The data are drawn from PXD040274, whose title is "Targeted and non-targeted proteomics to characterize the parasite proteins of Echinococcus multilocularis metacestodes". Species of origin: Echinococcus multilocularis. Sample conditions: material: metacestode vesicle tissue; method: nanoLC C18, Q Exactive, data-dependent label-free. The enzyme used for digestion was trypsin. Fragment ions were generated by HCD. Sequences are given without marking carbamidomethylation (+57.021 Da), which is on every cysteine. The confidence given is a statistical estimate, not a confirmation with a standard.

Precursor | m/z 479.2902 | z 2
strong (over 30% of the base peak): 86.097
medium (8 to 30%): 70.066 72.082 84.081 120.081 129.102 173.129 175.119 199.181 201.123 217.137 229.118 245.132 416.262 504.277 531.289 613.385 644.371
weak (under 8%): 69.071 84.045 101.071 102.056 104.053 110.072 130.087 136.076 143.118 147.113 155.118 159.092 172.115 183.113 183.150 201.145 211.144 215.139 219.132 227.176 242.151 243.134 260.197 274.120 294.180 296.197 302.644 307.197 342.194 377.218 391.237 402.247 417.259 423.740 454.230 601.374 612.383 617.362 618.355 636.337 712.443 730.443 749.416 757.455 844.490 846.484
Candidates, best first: {"LSLLDLQR": "99%"}
Elemental formula: C42H76N12O13
Intensity explained: 50%
Cleavages seen: 6 of 7
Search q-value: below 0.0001
From protein: Large ribosomal subunit protein uL15m (EmuJ_000861000, A0A068Y8A4)
Position in protein: 88-95
Protein's organism: Echinococcus multilocularis
Order taken from the database: L6-Q7
Fragment assignments:
175.119 → y1
416.262 → y3
531.289 → y4
644.371 → y5
757.455 → y6
844.490 → y7
201.123 → b2
183.113 → b2-18
296.197 → b3-18
173.129 → a2
199.181 → internal LL-28
227.176 → internal LL
229.118 → internal LD
242.151 → internal LQ
84.045 → Q-17 immonium
86.097 → L/I immonium
101.071 → Q immonium